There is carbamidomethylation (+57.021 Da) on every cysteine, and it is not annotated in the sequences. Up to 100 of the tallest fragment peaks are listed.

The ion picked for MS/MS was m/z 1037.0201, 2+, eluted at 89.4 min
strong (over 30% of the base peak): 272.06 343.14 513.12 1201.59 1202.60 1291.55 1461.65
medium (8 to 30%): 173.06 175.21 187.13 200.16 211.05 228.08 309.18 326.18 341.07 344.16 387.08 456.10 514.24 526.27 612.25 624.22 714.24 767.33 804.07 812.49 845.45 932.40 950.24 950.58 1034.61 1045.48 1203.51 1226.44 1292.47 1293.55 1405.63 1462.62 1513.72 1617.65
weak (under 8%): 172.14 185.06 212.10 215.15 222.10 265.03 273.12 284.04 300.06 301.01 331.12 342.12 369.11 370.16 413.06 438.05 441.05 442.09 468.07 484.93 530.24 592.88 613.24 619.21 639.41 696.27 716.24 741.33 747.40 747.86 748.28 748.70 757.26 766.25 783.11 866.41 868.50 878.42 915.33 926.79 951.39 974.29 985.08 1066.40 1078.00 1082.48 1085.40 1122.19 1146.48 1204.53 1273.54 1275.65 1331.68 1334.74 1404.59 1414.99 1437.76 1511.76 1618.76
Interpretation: [Carbamyl]-EVALGVGIPEDAIFTMPDR
Certainty: 0.90
Modifications: carbamylation on the N-terminus
Formula: C91H145N23O30S
Error: +0.4 ppm
Share of listed intensity explained: 46%
Cleavages seen: 13 of 18
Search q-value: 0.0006
Observed mass: 2072.026 Da
Peaks accounted for: {"173.06": "b1", "175.21": "y1", "272.06": "b2", "343.14": "b3", "369.11": "y3-H2O", "370.16": "y3-NH3", "387.08": "y3", "438.05": "b4-H2O", "456.10": "b4", "513.12": "b5", "514.24": "b5 13C", "612.25": "b6", "619.21": "y5", "748.28": "y6-H2O", "766.25": "y6", "932.40": "y8-H2O", "950.24": "y8", "1273.54": "y11-H2O", "1291.55": "y11", "1292.47": "y11 13C", "1404.59": "y12", "1461.65": "y13", "1462.62": "y13 13C", "1617.65": "y15", "1618.76": "y15 13C"}

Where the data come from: The proteins had been digested by trypsin. Peptide fragmentation: HCD. Expect fragment mass errors of up to 0.5 m/z.